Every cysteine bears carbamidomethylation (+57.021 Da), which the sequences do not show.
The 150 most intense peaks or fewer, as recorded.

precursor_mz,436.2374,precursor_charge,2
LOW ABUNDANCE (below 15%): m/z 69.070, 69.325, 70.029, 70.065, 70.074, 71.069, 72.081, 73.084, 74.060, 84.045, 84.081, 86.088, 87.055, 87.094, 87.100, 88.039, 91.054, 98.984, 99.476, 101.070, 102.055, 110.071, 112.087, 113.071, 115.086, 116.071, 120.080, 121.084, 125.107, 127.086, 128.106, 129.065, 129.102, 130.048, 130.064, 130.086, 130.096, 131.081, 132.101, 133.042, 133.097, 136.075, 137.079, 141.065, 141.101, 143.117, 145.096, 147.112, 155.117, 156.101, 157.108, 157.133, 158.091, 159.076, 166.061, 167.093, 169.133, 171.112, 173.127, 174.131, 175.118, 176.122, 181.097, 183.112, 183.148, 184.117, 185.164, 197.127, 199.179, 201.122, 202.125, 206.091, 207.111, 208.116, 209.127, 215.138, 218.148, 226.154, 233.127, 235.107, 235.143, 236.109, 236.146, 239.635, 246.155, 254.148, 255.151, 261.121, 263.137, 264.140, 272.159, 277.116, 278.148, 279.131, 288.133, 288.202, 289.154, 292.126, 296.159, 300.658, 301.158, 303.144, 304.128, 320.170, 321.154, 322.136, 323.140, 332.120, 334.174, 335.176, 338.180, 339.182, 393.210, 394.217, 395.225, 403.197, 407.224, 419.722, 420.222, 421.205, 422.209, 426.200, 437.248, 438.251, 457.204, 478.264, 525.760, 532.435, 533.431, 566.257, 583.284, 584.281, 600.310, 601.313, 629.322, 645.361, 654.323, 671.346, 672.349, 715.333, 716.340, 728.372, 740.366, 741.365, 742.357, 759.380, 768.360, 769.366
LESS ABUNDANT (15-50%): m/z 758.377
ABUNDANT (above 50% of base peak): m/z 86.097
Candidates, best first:
#1 ISAYVYR | almost certain
PTMs: none
Theoretical neutral mass: 870.4600 Da
Error: +0.3 ppm
Cleavages seen: 5 of 6
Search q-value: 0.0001
Protein's organism: Phaeodactylum tricornutum
Measured neutral mass: 870.460 Da
Stretches of unproven order: Y4-V5
Explained peaks: 72.081 (imm V) | 73.084 (imm V isotope) | 86.097 (imm L/I) | 87.100 (imm L/I isotope) | 112.087 (imm R-NH3) | 131.081 (internal SA-CO) | 136.075 (imm Y) | 137.079 (imm Y isotope) | 141.065 (internal SA-H2O) | 157.108 (y1-H2O) | 158.091 (y1-NH3) | 159.076 (internal SA) | 173.127 (a2) | 174.131 (a2 isotope) | 175.118 (y1) | 176.122 (y1 isotope) | 183.112 (b2-H2O) | 184.117 (b2-H2O isotope) | 201.122 (b2) | 202.125 (b2 isotope) | 207.111 (internal AY-CO) | 208.116 (internal AY-CO isotope) | 235.107 (internal AY) | 235.143 (internal YV-CO) | 236.109 (internal AY isotope) | 236.146 (internal YV-CO isotope) | 254.148 (b3-H2O) | 255.151 (b3-H2O isotope) | 263.137 (internal YV) | 264.140 (internal YV isotope) | 272.159 (b3) | 300.658 (y4++) | 301.158 (y4++ isotope) | 304.128 (internal SAY-H2O) | 320.170 (y2-H2O) | 321.154 (y2-NH3) | 322.136 (internal SAY) | 323.140 (internal SAY isotope) | 334.174 (internal AYV) | 335.176 (internal AYV isotope) | 338.180 (y2) | 339.182 (y2 isotope) | 420.222 (y3-NH3) | 421.205 (internal SAYV) | 422.209 (internal SAYV isotope) | 426.200 (internal YVY) | 583.284 (y4-NH3) | 600.310 (y4) | 601.313 (y4 isotope) | 654.323 (y5-NH3) | 671.346 (y5) | 672.349 (y5 isotope) | 740.366 (y6-H2O) | 741.365 (y6-H2O isotope) | 758.377 (y6) | 759.380 (y6 isotope)

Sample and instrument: The material is from Phaeodactylum tricornutum. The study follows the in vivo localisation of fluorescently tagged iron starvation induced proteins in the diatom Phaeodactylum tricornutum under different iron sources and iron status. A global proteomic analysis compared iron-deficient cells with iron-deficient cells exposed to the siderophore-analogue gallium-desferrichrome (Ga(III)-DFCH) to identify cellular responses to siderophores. Sample details: material: cells. Cleaved with trypsin. Note that the instrument was Q Exactive Plus.